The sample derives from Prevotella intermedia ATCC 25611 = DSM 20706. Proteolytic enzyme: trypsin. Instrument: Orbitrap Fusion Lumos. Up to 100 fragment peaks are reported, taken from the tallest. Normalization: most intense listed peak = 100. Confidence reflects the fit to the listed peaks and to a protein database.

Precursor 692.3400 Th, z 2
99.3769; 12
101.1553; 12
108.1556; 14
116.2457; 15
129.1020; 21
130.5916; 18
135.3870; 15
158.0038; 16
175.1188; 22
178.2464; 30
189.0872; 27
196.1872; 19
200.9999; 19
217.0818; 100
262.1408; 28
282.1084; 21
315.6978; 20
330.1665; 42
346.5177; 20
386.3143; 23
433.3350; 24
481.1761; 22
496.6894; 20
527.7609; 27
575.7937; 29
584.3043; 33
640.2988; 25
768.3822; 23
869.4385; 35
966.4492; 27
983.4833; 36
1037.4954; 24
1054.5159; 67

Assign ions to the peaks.
  262.1408 y2
  640.2988 y5
  768.3822 y6
  869.4385 y7
  983.4833 y8
  1054.5159 y9
  527.7609 y9 2+
  584.3043 y10 2+
  217.0818 b2
  330.1665 b3
  129.1020 y1-H2O
  966.4492 y8-NH3
  1037.4954 y9-NH3
  575.7937 y10-NH3 2+
  189.0872 a2

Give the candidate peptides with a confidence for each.
1. SEIANTKSQYDK [0.99]

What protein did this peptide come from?
Chaperonin GroEL (groL, A0A246EU22), residues 351 to 362 (not unique: other genes encoding it, 1).

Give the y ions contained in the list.
y2, y5, y6, y7, y8, y9 and y10.

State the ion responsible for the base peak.
At m/z 217.0818 the ion is b2, which denotes the first 2 residues (SE), charge 1+.